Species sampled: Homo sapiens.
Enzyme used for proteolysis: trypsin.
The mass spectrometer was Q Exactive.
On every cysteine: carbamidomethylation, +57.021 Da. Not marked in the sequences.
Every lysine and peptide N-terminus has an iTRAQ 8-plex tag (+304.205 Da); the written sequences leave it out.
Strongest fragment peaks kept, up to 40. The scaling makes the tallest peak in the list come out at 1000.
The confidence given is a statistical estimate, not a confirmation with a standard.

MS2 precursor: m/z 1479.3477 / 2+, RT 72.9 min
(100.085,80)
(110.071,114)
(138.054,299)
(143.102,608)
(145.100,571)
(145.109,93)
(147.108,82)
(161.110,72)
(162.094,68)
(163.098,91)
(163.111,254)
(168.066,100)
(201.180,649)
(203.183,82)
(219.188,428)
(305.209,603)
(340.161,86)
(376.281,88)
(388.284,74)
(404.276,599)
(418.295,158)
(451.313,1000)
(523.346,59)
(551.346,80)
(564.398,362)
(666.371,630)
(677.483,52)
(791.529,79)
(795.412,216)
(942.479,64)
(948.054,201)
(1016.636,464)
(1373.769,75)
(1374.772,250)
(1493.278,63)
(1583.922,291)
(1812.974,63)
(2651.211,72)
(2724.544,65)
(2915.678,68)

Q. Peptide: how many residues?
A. 17 residues.

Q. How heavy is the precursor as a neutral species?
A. Computed: 2956.681 Da. Method: (m/z − 1.00728) × 2.

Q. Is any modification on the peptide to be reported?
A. Nope.

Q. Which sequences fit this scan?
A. VFDEFKPLVEEPQNLIK (0.99)

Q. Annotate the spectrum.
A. [(451.313, "y1"), (564.398, "y2"), (677.483, "y3"), (791.529, "y4"), (1016.636, "y6"), (1373.769, "y9"), (1583.922, "y11"), (404.276, "b1"), (551.346, "b2"), (666.371, "b3"), (795.412, "b4"), (942.479, "b5"), (1374.772, "b6"), (376.281, "a1"), (523.346, "a2"), (340.161, "int PQN"), (305.209, "tag ion")]

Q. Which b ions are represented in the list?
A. b1, b2, b3, b4, b5 and b6.

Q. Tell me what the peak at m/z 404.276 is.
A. m/z: 404.276 | Ion: b1 | Description: the first residue (V), charge 1+

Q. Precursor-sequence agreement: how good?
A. The calculated value is m/z 1479.3594, and the resulting error is -7.9 ppm.

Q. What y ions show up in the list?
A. y1, y2, y3, y4, y6, y9 and y11.